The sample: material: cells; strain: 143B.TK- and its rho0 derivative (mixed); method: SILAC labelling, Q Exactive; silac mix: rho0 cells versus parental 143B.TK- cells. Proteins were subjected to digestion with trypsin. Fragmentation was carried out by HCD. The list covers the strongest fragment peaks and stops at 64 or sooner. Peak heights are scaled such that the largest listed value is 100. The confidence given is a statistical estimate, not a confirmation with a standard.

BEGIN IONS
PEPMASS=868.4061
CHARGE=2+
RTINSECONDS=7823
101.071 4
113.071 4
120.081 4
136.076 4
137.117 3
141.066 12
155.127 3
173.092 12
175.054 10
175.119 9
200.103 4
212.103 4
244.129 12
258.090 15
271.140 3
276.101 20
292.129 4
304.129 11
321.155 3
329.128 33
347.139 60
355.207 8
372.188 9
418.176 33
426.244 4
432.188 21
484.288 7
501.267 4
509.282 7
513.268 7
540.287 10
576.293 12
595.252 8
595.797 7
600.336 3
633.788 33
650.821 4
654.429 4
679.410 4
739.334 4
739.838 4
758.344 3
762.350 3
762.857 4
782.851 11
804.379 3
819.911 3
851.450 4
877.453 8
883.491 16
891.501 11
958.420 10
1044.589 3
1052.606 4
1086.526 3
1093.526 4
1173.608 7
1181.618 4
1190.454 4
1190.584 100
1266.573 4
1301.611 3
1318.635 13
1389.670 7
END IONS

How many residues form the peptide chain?
The peptide has 16 residues.

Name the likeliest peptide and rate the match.
* (carb)-MTAAQPSETTVGNMVR 99%

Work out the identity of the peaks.
y11+ at 1190.584; b3+ at 347.139; b3-H2O+ at 329.128; b4+ at 418.176; b2+ at 276.101; b2-H2O+ at 258.090; y12+ at 1318.635; internal TA at 173.092; y5+ at 576.293; internal TAA at 244.129; b1+ at 175.054; internal TAAQ at 372.188; y1+ at 175.119; y8+ at 877.453; y11++ at 595.797; y13+ at 1389.670; internal AQ at 200.103; y12-H2O++ at 650.821; imm Q at 101.071; y10+ at 1093.526; internal AAQ at 271.140; y12-NH3+ at 1301.611